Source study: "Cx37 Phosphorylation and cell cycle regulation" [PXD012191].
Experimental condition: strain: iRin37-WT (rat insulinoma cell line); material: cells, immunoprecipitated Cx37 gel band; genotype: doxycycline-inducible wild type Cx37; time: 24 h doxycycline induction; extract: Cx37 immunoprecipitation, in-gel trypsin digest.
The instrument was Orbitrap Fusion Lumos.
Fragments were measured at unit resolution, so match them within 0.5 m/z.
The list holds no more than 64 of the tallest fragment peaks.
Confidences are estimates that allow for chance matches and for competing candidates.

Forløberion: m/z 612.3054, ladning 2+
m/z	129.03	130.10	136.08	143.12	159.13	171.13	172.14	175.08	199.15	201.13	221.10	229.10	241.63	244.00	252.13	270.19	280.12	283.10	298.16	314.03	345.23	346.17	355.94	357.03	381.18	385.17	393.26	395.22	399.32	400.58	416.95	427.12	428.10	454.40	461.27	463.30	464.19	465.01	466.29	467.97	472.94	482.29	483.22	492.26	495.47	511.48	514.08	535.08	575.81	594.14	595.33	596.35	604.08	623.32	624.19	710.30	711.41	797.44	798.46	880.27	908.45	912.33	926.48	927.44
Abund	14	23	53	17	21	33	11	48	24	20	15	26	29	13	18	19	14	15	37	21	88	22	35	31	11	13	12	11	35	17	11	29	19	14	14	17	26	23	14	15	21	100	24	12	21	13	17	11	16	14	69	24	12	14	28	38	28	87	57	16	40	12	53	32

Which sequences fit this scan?
1. (-17.03)-QSVESDIHGLR: 99%

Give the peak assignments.
171.13,a2
175.08,y1
199.15,b2
270.19,a3 or y2-H2O
280.12,b3-H2O
298.16,b3
345.23,y3
355.94,y6^2
399.32,y7^2
427.12,b4
482.29,y4
483.22,y4 M+1
595.33,y5
596.35,y5 M+1
710.30,y6
797.44,y7
798.46,y7 M+1
926.48,y8
927.44,y8 M+1

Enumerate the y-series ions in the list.
y1, y3, y4, y5, y6, y7 and y8.